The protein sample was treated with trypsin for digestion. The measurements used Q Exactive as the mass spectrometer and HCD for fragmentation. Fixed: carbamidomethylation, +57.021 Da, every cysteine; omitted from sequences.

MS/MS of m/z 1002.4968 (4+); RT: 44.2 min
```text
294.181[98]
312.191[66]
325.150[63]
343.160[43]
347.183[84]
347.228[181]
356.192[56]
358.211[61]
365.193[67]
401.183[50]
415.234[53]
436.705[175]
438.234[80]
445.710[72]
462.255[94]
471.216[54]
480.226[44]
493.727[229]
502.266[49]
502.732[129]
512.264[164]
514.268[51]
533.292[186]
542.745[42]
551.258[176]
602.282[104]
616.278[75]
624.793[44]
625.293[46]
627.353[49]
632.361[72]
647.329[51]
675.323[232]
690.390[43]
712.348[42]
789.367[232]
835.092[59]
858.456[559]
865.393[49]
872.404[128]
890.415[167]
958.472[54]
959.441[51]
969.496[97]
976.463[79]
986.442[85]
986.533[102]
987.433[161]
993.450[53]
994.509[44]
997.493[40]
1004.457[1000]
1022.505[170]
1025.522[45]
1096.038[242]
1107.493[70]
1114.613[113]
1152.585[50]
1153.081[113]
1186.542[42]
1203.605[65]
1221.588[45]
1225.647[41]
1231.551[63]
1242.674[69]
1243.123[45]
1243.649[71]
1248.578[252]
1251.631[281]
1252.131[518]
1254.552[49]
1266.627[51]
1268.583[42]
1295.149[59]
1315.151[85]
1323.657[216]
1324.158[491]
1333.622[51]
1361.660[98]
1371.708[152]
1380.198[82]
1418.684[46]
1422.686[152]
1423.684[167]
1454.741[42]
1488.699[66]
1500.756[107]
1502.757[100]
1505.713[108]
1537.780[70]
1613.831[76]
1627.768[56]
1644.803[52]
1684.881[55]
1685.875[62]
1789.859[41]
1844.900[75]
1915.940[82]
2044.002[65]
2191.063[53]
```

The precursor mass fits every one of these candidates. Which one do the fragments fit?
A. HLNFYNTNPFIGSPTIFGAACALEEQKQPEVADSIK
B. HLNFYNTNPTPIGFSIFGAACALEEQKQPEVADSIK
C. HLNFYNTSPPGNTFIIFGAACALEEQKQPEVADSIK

Final answer: A, HLNFYNTNPFIGSPTIFGAACALEEQKQPEVADSIK. The matched b and y ions number 38 for A, 30 for B and 26 for C.

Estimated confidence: 99%
Fragment matches: b8 1004.457, y8 858.456, y23^2 M+1 1252.131, y25^2 M+1 1324.158, y23^2 1251.631, b10 1248.578, y20^2 1096.038, b5 675.323, b6 789.367, b8-H2O^2 493.727, y25^2 1323.657, y5 533.292, y3 347.228, b9^2 551.258, b7-H2O^2 436.705, y19^2 1022.505, b7 890.415, b4 512.264, b8-NH3 987.433, y12 1371.708, b8^2 502.732, b7-H2O 872.404, y21^2 M+1 1153.081, y10 1114.613, b13 1505.713, y13 1500.756, int PTI-H2O 294.181, b11 1361.660, y27^3 969.496, y4 462.255, b8-H2O 986.442, y25-NH3^2 1315.151, b3-H2O 347.183, y26^2 1380.198, y17 1915.940, a8 976.463, y14 1613.831, b10-NH3^2 616.278, y16 1844.900, y6 632.361, b7^2 445.710, y11 1242.674, b3 365.193, b13-NH3 1488.699, int PTI 312.191, y19 2044.002, b10-NH3 1231.551, y15 M+1 1685.875, int PFI 358.211, y24^2 1295.149, y15 1684.881, y17^2 958.472, y20 2191.063, int PFIG 415.234, a5 647.329, y21^2 1152.585, int PFIGS 502.266, b12 1418.684, b10^2 M+1 625.293, y23-NH3^2 1243.123, b10^2 624.793, int GSPT 343.160, b9-NH3^2 542.745, y11-NH3 1225.647